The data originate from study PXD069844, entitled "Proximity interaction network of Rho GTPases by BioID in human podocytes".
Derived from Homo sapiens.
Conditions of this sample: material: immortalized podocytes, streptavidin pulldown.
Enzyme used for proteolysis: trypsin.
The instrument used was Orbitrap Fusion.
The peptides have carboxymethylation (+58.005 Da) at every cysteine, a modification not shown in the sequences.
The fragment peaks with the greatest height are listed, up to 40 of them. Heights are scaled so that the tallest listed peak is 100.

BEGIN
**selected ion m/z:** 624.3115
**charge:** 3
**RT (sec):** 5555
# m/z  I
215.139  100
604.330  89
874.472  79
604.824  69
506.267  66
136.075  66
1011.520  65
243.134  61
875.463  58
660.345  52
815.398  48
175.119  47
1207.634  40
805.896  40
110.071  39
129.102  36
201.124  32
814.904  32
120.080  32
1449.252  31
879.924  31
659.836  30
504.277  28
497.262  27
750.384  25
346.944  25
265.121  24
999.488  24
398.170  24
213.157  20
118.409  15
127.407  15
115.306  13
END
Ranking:
1) IEEYEPVHSLEELQR [90%]
Calculated monoisotopic mass: 1869.9109 Da; Explained intensity: 64%; Bonds covered: 6 of 14; Protein: Cell surface hyaluronidase CEMIP2 (CEMIP2, Q9UHN6); Species: Homo sapiens; Observed mass: 1869.913 Da
Explained peaks: 215.139 is a2, 604.330 is y10++, 874.472 is y7, 506.267 is y8++, 136.075 is imm. Y, 1011.520 is y8, 243.134 is b2, 660.345 is y11-NH3++, 175.119 is y1, 1207.634 is y10, 805.896 is y13-H2O++, 110.071 is imm. H, 201.124 is SL internal, 814.904 is y13++, 659.836 is y11-H2O++, 497.262 is y8-H2O++, 750.384 is y12++